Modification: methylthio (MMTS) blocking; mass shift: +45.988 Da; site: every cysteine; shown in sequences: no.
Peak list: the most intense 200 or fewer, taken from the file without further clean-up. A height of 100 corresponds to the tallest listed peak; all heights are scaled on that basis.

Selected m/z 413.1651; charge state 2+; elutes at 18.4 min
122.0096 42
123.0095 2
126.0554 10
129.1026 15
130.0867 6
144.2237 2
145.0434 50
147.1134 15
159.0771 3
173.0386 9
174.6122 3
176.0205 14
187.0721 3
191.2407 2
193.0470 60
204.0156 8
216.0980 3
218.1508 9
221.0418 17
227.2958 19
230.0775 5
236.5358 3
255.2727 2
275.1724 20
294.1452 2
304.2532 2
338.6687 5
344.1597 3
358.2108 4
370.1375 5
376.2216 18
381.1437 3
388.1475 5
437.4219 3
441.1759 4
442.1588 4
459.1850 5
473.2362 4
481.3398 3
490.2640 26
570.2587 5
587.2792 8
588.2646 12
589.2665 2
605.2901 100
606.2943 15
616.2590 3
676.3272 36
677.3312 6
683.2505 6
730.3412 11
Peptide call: CADNTGAK (near certain, 99%)
Modifications: only the fixed ones
Chemical formula: C30H52N10O13S2
Calculated mass: 824.3157 Da
Intensity explained: 72%
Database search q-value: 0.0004
Neutral mass: 824.316 Da
Termini: one end was not made by the enzyme
Order taken from the database: none
Peak identities:
122.0096	a1
129.1026	y1-H2O
130.0867	y1-NH3
147.1134	y1
159.0771	int(TG)
187.0721	int(AD)
193.0470	a2
216.0980	int(NT)
218.1508	y2
221.0418	b2
230.0775	int(DN)
275.1724	y3
294.1452	y6-H2O(2+)
338.6687	y7(2+)
344.1597	int(NTGA)
358.2108	y4-H2O
376.2216	y4
388.1475	int(DNTG)
473.2362	y5-NH3
490.2640	y5
587.2792	y6-H2O
588.2646	y6-NH3
589.2665	y6-NH3 iso1
605.2901	y6
606.2943	y6 iso1
676.3272	y7
677.3312	y7 iso1

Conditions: Sampled organism(s): Arabidopsis thaliana. Proteolysis was carried out with trypsin. Fragmentation: HCD; instrument: Orbitrap Exploris 480.